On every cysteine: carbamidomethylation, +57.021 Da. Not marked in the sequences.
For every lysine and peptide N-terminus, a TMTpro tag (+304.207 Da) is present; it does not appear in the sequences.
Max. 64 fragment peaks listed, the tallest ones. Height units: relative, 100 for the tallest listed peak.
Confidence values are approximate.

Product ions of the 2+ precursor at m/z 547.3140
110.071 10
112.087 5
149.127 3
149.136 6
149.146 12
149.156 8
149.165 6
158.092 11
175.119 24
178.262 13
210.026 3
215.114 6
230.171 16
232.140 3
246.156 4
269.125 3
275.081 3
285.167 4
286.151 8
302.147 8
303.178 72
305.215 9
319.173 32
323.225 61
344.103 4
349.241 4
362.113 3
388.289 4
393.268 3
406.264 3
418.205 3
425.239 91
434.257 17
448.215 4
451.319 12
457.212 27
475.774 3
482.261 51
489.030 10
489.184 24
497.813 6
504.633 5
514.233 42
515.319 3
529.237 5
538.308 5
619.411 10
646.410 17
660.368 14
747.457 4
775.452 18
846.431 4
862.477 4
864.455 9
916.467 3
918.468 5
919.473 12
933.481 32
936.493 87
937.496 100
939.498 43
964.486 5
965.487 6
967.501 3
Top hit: EIVESGR [98%]
Elemental formula: C40[13C]7H81N11[15N]2O16
Monoisotopic mass: 1092.6100 Da
Error: +3.2 ppm
Intensity explained: 18%
Bond coverage: 5 of 6
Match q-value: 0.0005
Measured neutral mass: 1092.613 Da
Peak labels:
y(1)+ 175.119
y(2)+ 232.140
y(3)+ 319.173
y(4)+ 448.215
y(6)+ 660.368
b(1)+ 434.257
b(3)+ 646.410
b(4)+ 775.452
b(5)+ 862.477
y(1)-NH3+ 158.092
y(2)-NH3+ 215.114
y(3)-NH3+ 302.147
a(1)+ 406.264
a(4)+ 747.457
parent-H2O++ 538.308
immonium R-NH3 112.087
whole tag 305.215

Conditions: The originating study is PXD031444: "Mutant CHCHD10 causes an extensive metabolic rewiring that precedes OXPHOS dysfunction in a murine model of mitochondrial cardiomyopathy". The biological material was derived from Mus musculus. Sample conditions: material: heart. Enzymatic digestion was performed using trypsin. The instrument in this experiment was Orbitrap Fusion Lumos; ions were fragmented by HCD.